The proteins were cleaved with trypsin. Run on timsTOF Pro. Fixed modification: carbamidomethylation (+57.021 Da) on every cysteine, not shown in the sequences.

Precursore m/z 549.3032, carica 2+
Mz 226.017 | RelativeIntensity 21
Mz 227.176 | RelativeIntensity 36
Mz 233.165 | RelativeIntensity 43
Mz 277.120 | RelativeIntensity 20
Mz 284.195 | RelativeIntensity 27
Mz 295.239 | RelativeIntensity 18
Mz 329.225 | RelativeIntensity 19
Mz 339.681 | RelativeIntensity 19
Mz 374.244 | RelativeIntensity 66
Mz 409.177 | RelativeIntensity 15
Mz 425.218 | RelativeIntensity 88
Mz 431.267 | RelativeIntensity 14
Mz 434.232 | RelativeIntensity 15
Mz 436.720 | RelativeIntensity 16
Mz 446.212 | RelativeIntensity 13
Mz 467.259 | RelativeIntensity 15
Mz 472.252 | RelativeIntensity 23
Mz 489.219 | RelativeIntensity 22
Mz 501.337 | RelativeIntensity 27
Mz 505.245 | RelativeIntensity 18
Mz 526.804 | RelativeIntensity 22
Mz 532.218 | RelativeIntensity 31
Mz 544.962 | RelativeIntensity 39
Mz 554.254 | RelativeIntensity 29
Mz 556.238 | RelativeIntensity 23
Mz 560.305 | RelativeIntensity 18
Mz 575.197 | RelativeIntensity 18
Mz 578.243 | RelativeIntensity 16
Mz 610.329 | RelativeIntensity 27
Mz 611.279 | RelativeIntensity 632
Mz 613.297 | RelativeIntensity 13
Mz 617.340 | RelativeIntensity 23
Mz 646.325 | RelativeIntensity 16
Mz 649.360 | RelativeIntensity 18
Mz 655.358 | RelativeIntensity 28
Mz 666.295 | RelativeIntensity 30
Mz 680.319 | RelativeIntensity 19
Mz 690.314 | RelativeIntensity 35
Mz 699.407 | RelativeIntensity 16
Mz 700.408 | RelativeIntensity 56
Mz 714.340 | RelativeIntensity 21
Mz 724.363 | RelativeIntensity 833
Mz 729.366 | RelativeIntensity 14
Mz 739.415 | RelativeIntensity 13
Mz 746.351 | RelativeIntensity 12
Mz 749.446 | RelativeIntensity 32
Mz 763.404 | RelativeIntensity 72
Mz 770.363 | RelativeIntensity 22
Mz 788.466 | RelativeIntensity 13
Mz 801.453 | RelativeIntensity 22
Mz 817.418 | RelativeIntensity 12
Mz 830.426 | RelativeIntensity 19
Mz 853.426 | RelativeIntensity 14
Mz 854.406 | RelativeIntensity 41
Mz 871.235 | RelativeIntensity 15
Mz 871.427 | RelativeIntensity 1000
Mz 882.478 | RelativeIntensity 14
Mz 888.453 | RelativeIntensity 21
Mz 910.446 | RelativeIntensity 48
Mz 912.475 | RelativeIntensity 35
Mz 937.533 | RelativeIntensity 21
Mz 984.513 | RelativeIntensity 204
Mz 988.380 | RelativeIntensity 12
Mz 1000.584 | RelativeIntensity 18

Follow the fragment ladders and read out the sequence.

Precursor neutral mass is 1096.592 Da (m/z 549.3032, charge state 2+).

y series, C-terminal residue first, counted from water plus a proton (19.018):
y? 425.218: +406.200 = residues left unassigned
y? 554.254: +129.036 = E
y? 611.279: +57.025 = G
y? 724.363: +113.084 = L/I
y? 871.427: +147.064 = F
y? 984.513: +113.086 = L/I
From the last y ion to the intact peptide (MH+): 113.09 = L/I

b series, N-terminal residue first, counted from a proton (1.007):
b2 227.176: +226.169 = possibly L/I + L/I
b3 374.244: +147.068 = F

These singly charged ions give only part of the sequence: LLFLGE<406.200>. Any L could be I.

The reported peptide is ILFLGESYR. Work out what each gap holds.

SYR accounts for the 406.200 gap (calc. 406.196).
The peptide's calculated mass is 1096.592 Da.

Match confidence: high
Marked peaks: 227.176 (b_2); 374.244 (b_3); 425.218 (y_3); 431.267 (int. LFLG); 554.254 (y_4); 611.279 (y_5); 724.363 (y_6); 853.426 (y_7-H2O); 854.406 (y_7-NH3); 871.427 (y_7); 984.513 (y_8)